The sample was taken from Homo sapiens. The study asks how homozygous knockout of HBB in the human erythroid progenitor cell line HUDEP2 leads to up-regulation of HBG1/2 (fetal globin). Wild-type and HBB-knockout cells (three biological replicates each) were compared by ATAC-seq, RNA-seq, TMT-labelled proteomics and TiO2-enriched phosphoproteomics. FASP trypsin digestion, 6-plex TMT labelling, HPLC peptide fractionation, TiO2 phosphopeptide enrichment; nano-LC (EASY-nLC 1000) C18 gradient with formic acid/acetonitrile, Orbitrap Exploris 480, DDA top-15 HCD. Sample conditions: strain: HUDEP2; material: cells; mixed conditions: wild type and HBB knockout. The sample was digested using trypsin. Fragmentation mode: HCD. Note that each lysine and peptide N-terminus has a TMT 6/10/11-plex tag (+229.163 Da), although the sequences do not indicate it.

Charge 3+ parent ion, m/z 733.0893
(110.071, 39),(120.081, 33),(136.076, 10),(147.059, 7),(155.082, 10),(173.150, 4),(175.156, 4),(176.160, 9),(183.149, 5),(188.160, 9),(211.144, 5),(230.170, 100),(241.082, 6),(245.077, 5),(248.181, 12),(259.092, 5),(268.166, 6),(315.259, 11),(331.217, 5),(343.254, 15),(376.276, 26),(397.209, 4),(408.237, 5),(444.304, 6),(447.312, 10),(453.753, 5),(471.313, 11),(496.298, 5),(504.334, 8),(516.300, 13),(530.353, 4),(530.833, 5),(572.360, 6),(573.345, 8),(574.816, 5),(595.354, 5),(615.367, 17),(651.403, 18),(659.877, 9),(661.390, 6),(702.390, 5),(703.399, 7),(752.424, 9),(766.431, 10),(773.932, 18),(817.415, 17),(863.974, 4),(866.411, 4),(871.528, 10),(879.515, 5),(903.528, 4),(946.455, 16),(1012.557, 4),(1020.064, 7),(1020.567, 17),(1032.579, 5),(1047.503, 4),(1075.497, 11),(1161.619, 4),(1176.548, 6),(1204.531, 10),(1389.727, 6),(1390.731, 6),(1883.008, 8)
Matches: {"LQTMKEELDFQK": "99%"}
Modifications: only the fixed ones; Calculated mass: 2196.2433 Da; Precursor mass error: +1.3 ppm; Matched intensity: 43%; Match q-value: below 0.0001; Protein: Prelamin-A/C (LMNA, P02545); Position in protein: 197-208; Organism: Homo sapiens; Neutral mass: 2196.246 Da; Residues the ladder does not order: none
Fragment assignments: 120.081 = imm(F), 230.170 = tag ion, 315.259 = a1, 343.254 = b1, 376.276 = y1, 471.313 = b2, 504.334 = y2, 530.833 = b5^2, 572.360 = b3, 595.354 = b6^2, 651.403 = y3, 659.877 = b7^2, 703.399 = b4, 766.431 = y4, 773.932 = b9^2, 863.974 = y10^2, 879.515 = y5